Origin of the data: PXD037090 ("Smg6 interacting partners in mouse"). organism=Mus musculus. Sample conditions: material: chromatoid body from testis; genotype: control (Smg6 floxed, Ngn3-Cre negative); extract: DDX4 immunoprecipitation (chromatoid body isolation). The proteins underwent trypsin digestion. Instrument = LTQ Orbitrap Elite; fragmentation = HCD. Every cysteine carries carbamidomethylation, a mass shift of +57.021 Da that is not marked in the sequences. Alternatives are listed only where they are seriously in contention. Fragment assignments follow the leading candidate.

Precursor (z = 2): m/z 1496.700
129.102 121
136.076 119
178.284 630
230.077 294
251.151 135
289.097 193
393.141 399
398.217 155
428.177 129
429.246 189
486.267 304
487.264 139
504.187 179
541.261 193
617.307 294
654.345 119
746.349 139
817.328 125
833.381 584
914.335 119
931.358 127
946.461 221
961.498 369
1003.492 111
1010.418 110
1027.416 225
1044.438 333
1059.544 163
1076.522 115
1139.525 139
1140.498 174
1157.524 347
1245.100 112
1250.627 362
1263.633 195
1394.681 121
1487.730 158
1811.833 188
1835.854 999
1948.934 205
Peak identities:
429.246: y4
486.267: y5 +G
617.307: y6 +M
746.349: y7 +E
833.381: y8 +S
946.461: y9 +I
1059.544: y10 +L
1263.633: y12 +GF
1394.681: y13 +M
1835.854: y17
1948.934: y18 +L
1245.100: y23++
289.097: b2 +CQ
504.187: b4 +TN
931.358: b8
1044.438: b9 +I
1157.524: b10 +L
129.102: y1-H2O
914.335: b8-NH3
1027.416: b9-NH3
1139.525: b10-H2O
1140.498: b10-NH3
428.177: internal-NPSE
541.261: internal-PSENI
654.345: internal-PSENIL
What it could be:
* CQTNPSENILPSEQMGFLISEMGPANK [0.99]
Calculated monoisotopic mass: 2991.3776 Da; Backbone bonds with an ion: 14 of 26; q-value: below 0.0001; From protein: Heat shock factor protein 5 (Hsf5, Q5ND04); Taxon: Mus musculus